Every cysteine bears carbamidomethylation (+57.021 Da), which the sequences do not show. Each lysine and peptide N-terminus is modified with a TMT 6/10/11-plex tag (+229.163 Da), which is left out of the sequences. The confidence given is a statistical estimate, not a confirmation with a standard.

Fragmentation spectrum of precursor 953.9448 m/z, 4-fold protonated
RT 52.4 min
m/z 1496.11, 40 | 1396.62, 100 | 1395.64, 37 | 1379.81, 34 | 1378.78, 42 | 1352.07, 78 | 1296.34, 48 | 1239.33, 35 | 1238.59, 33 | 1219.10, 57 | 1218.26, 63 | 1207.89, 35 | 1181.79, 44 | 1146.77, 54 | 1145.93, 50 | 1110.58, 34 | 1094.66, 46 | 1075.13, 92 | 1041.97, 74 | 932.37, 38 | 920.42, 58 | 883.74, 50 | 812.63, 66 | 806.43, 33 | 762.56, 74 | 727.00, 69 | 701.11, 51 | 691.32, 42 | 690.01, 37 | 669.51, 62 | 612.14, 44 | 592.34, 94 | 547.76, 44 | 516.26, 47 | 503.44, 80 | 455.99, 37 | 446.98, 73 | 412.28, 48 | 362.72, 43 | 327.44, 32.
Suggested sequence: ASAGHAVSIAQDDAGADDWETDPDFVNDVSEK with a sodium ion in place of a proton (+21.982 Da) (unlocalised) - highly likely
Protein match: Src substrate cortactin (CTTN, Q14247) | Protein positions: 4-35 | Organism: Homo sapiens
Matched peaks: b5++ at 327.44, b6++ at 362.72, b7++ at 412.28, b8++ at 455.99, b4 at 516.26, b10++ at 547.76, y3 at 592.34, b11++ at 612.14, b12++ at 669.51, y10++ at 690.01, y4 at 691.32, b13++ at 727.00, b14++ at 762.56, y5 at 806.43, b17++ at 883.74, y6 at 920.42, b10 at 1094.66, y18++ at 1145.93, b22++ at 1218.26, y20++ at 1238.59, y21++ at 1296.34, y10 at 1378.78, y10 13C at 1379.81, y23++ at 1395.64, y25++ at 1496.11

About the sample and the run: Sampled organism(s): Homo sapiens. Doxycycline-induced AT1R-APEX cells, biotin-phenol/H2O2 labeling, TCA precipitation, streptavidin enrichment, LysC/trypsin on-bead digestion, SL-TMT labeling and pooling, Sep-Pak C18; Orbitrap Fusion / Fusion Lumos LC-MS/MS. Proteins were subjected to digestion with trypsin. Fragmentation was carried out by CID. Fragment m/z values are accurate only to about 0.5.